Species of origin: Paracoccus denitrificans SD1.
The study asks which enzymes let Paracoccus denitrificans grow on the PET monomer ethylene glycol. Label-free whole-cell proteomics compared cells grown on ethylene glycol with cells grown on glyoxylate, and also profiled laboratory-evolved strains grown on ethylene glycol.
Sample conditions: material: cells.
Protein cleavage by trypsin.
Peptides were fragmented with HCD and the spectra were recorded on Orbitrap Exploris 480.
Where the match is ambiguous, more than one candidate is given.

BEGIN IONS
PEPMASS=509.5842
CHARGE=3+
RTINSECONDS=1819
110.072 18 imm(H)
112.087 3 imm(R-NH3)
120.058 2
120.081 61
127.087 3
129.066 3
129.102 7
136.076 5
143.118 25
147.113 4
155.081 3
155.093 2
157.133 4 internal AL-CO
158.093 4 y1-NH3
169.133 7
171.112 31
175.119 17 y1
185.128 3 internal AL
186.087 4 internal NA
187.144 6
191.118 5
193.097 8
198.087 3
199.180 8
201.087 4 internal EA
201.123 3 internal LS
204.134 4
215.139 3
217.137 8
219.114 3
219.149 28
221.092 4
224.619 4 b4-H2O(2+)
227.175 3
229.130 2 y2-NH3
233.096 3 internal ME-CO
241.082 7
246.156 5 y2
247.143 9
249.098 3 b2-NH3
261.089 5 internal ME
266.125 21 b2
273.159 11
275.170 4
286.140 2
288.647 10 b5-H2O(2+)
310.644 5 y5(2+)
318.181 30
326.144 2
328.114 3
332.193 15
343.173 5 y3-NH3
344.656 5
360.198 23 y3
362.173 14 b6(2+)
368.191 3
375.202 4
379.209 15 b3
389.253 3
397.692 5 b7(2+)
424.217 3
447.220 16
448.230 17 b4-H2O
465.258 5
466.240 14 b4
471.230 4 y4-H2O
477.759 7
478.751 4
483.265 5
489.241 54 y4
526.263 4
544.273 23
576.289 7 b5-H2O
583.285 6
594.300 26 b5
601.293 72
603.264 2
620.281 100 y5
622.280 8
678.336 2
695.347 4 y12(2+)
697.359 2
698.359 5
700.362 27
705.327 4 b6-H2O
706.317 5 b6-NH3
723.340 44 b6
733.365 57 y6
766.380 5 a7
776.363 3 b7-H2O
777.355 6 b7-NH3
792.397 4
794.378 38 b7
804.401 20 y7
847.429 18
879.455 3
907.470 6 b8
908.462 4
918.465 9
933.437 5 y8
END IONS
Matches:
1) HQLSQEALMENAR 99%
Modifications: none
Theoretical neutral mass: 1525.7307 Da
Matched intensity: 52%
Cleavages seen: 12 of 12
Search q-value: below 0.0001
Source protein: DNA translocase FtsK (Pden_2673, A1B5G6)
Residues: 411-423
Species: Paracoccus denitrificans
Precursor neutral mass: 1525.731 Da
Residues the ladder does not order: none